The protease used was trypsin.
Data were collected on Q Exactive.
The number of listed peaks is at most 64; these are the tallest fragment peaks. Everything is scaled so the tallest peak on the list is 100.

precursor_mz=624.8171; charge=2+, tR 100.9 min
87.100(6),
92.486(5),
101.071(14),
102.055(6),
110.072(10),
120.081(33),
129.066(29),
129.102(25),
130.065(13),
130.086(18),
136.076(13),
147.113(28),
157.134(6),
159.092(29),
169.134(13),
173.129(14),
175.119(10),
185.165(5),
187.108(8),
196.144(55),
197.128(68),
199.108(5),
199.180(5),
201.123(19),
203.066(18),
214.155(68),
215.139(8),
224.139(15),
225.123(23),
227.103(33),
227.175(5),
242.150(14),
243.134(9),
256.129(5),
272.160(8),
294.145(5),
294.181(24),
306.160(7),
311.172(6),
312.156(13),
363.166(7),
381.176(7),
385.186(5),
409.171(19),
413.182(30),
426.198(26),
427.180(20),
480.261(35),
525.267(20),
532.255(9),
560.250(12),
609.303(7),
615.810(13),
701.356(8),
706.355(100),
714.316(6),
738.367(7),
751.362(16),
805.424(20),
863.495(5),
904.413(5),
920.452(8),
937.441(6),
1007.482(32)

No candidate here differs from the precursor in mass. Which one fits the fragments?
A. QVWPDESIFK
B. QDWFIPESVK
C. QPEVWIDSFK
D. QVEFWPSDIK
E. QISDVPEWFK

E, i.e. QISDVPEWFK.

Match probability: 99%
Annotated peaks: y1 147.113, y2 294.181, y3 480.261, y4 609.303, y5 706.355, y6 805.424, y7 920.452, y8 1007.482, b2 242.150, y1-18 129.102, y1-17 130.086, b2-18 224.139, b2-17 225.123, b3-18 311.172, b3-17 312.156, b4-18 426.198, b4-17 427.180, b5-18 525.267, b7-18 751.362, b8-18 937.441, a1 101.071, a2 214.155, prec-18^2 615.810, int(VP-28) 169.134, int(IS-28) 173.129, int(VP) 197.128, int(PE-28) 199.108, int(IS) 201.123, int(SD) 203.066, int(PE) 227.103, int(PEW) 413.182, int(PEWF) 560.250, imm E 102.055, imm F 120.081, imm W 159.092